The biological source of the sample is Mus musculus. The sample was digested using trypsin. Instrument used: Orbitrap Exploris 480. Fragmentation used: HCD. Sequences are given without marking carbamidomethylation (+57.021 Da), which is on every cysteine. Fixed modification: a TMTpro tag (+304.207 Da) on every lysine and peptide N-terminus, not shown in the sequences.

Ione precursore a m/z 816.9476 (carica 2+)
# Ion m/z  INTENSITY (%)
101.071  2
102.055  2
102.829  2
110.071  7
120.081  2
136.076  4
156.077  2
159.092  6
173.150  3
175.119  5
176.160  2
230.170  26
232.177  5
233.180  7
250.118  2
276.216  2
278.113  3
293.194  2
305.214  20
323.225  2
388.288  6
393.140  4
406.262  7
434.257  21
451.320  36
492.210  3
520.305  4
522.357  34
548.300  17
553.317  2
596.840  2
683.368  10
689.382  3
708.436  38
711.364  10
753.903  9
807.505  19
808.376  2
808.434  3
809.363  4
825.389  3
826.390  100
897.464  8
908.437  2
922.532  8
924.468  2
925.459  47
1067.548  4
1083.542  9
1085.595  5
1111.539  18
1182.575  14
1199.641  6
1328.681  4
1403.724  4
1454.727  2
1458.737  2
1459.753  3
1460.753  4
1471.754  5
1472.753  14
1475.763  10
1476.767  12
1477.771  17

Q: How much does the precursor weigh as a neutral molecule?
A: First m/z − 1.00728, then × 2: 1631.881 Da.

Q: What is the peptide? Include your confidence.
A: ENYDVWAK (99%)

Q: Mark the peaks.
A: b4 (826.390); b5 (925.459); y3 (708.436); y1 (451.320); y2 (522.357); b1 (434.257); tag ion (305.214); y4 (807.505); b6 (1111.539); b2 (548.300); b7 (1182.575); b3 (711.364); a3 (683.368); a6 (1083.542); a5 (897.464); y5 (922.532); a1 (406.262); immonium W (159.092); y7 (1199.641); y6 (1085.595); a2 (520.305); immonium Y (136.076); internal-NYD (393.140); b4-NH3 (809.363); internal-NY (278.113); precursor-NH3²⁺ (808.434); internal-NYDV (492.210); b5-NH3 (908.437); b4-H2O (808.376); immonium E (102.055); internal-NY-CO (250.118)

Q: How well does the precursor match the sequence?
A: The m/z calculates to 816.9475, so the error is +0.1 ppm.

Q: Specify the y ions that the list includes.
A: y1, y2, y3, y4, y5, y6 and y7.

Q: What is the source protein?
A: Rho GTPase-activating protein 25 (Arhgap25, Q8BYW1), residues 582 to 589.